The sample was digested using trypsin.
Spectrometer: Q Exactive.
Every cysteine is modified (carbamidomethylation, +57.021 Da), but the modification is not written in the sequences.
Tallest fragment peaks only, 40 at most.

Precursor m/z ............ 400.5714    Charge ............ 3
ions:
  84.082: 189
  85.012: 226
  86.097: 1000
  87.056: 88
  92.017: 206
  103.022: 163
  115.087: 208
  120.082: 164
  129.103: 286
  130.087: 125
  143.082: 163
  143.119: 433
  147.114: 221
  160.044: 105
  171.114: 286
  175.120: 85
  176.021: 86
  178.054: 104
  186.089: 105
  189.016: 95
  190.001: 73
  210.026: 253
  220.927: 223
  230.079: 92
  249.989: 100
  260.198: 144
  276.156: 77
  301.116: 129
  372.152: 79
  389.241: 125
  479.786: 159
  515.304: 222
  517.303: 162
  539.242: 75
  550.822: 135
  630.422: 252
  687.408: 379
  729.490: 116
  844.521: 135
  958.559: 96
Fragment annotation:
147.11  y1 +K
276.16  y2 +E
389.24  y3 +I
630.42  y5 +IK
729.49  y6 +V
844.52  y7 +D
958.56  y8 +N
479.79  y8^2+
515.30  y9^2+ +A
550.82  y10^2+ +A
171.11  b2 +VA
129.10  y1-18
130.09  y1-17
143.12  a2
115.09  internal AA-28
143.08  internal AA
186.09  internal AN
230.08  internal ND
301.12  internal AND
372.15  internal AAND
84.08  immonium K-17
86.10  immonium L/I
87.06  immonium N
Assignment: VAANDVIKIEK - very strong
Precursor mass error: +0.2 ppm | Bonds covered: 9 of 10 | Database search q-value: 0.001 | Order not shown by the fragments: I7-K8